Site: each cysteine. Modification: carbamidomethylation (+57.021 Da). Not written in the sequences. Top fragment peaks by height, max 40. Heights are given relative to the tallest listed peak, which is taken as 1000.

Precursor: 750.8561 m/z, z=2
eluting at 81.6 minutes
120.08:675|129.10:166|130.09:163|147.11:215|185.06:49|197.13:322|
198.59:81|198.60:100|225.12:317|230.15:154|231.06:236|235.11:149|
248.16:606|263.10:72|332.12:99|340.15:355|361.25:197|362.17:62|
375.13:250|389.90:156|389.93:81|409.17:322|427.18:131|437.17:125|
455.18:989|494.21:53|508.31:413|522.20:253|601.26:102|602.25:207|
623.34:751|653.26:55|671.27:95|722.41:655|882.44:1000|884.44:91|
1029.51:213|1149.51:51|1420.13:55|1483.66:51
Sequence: QLDDFCVDFITK
Match confidence: 99%
Chemical formula: C67H101N15O22S; Theoretical neutral mass: 1499.6966 Da; Precursor mass error: +0.7 ppm; Cleavages seen: 8 of 11; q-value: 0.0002; From protein: Methionine aminopeptidase (map, A0A0B7GVS1); Residues: 39-50; Residues whose order the peaks leave open: Q1-D4
Peak assignments: 147.11 [y1 +K]; 248.16 [y2 +T]; 361.25 [y3 +I]; 508.31 [y4 +F]; 623.34 [y5 +D]; 722.41 [y6 +V]; 882.44 [y7 +C]; 1029.51 [y8 +F]; 129.10 [y1-H2O]; 130.09 [y1-NH3]; 230.15 [y2-H2O]; 225.12 [b2-NH3]; 340.15 [b3-NH3]; 455.18 [b4-NH3]; 601.26 [b5-H2O]; 602.25 [b5-NH3]; 231.06 [int. DD]; 235.11 [int. DF-CO]; 263.10 [int. DF]; 362.17 [int. VDF]; 375.13 [int. CVD]; 522.20 [int. DFCV]; 120.08 [Imm-F]

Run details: Sample conditions: organism: Treponema phagedenis; material: cell pellet. Protease used: trypsin. Measured on Q Exactive.